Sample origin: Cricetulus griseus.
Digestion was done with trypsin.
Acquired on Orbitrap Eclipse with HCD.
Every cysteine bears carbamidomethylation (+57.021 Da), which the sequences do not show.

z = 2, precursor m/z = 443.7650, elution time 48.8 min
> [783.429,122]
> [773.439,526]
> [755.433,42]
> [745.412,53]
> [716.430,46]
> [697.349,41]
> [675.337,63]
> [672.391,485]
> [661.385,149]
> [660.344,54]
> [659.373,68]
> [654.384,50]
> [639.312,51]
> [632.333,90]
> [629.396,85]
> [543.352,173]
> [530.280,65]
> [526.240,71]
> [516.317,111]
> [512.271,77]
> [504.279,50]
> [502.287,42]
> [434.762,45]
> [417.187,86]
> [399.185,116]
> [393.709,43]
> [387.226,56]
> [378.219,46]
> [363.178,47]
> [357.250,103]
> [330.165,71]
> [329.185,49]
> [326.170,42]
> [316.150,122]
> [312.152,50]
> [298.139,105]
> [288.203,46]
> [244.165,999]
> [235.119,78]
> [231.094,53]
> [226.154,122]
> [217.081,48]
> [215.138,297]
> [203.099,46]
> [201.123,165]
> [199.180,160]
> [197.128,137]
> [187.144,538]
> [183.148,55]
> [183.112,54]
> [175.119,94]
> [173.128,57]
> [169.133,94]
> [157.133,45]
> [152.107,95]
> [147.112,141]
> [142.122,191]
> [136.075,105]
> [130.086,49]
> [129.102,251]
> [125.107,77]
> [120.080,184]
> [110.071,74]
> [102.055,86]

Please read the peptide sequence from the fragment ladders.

Converting the precursor at m/z 443.7650 (2+) to neutral mass gives 885.515 Da.

We read the y series from the C-terminus, starting from water plus a proton (19.018):
y1 147.112: +128.094 = K
y2 244.165: +97.053 = P
y3 357.250: +113.085 = L/I
y5 543.352: +186.102 = a mass that would fit S + V
y6 672.391: +129.039 = E
y7 773.439: +101.048 = T
Last y ion to MH+: 113.08 = L/I

From the N-terminus, the b series, with one proton (1.007) as its origin:
b2 215.138: +214.131 = a mass that would fit L/I + T
b ion 530.280: +315.142 = residues left unassigned
Taking water and the last b ion from MH+ leaves 338.23 = residues left unassigned

These steps get as far as LTE[gap 186.102]LPK, leaving the gaps open. Read L as L or I.

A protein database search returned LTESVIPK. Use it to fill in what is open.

SV weighs 186.100, for the gap of 186.102.
The peptide's calculated mass is 885.517 Da.

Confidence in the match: secure
Ions assigned: 102.06 [imm E] | 129.10 [y(1)-H2O] | 130.09 [y(1)-NH3] | 147.11 [y(1)] | 187.14 [a(2)] | 197.13 [b(2)-H2O] | 215.14 [b(2)] | 217.08 [int(ES)] | 226.15 [y(2)-H2O] | 244.17 [y(2)] | 298.14 [int(ESV-H2O)] | 316.15 [int(ESV)] | 326.17 [b(3)-H2O] | 357.25 [y(3)] | 378.22 [y(7)-H2O^2] | 387.23 [y(7)^2] | 434.76 [prec-H2O^2] | 502.29 [a(5)] | 512.27 [b(5)-H2O] | 530.28 [b(5)] | 543.35 [y(5)] | 654.38 [y(6)-H2O] | 672.39 [y(6)] | 755.43 [y(7)-H2O] | 773.44 [y(7)]